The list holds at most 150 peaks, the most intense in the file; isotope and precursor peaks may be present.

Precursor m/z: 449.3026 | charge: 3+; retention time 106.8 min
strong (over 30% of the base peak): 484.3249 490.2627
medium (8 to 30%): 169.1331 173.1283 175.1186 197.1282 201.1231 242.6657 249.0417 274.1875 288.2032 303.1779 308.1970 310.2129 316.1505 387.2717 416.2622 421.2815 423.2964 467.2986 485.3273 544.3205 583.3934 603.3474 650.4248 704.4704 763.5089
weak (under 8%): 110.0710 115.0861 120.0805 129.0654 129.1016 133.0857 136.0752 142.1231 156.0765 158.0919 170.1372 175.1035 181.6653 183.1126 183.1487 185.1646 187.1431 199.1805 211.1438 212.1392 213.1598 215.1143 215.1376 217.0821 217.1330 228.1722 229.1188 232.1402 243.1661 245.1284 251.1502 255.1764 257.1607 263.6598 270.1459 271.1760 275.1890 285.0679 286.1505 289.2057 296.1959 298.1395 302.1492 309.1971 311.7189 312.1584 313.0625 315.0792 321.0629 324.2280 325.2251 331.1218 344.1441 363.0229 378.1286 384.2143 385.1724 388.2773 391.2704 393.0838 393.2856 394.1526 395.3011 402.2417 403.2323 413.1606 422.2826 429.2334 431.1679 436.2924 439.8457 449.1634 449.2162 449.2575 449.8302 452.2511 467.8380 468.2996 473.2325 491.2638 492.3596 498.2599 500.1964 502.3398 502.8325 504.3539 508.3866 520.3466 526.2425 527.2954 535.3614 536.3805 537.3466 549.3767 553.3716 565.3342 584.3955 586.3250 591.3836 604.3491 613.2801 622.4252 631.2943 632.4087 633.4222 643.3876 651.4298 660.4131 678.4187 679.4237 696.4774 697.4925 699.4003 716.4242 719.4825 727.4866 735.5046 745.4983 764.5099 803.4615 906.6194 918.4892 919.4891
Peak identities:
175.1186	y(1)
288.2032	y(2)
387.2717	y(3)
484.3249	y(4)
242.6657	y(4)++
583.3934	y(5)
696.4774	y(6)
906.6194	y(8)
502.3398	y(9)++
215.1376	b(2)
650.4248	b(6)
763.5089	b(7)
158.0919	y(1)-NH3
271.1760	y(2)-NH3
467.2986	y(4)-NH3
197.1282	b(2)-H2O
325.2251	b(3)-H2O
632.4087	b(6)-H2O
745.4983	b(7)-H2O
187.1431	a(2)
622.4252	a(6)
296.1959	internal-VPV
308.1970	internal-PPL
310.2129	internal-LVP
324.2280	internal-PLL
421.2815	internal-PPLL
423.2964	internal-PLLV
436.2924	internal-KPPL
520.3466	internal-PPLLV
243.1661	y(4)++ 13C
289.2057	y(2) 13C
309.1971	internal-PPL 13C
388.2773	y(3) 13C
422.2826	internal-PPLL 13C
468.2996	y(4)-NH3 13C
485.3273	y(4) 13C
584.3955	y(5) 13C
651.4298	b(6) 13C
764.5099	b(7) 13C
Likeliest peptide: LTKPPLLVPVLR 99%
Modified residues: none | Elemental formula: C65H116N16O14 | Calculated monoisotopic mass: 1344.8857 Da | Error: +0.2 ppm | Intensity explained: 42% | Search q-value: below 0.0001 | From protein: Uracil phosphoribosyltransferase (upp, P9WFF3) | Location: 66-77

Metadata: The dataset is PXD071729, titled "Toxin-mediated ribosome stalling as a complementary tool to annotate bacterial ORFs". Source species: Mycobacterium tuberculosis H37Rv. Digested with trypsin. MS used: Orbitrap Eclipse.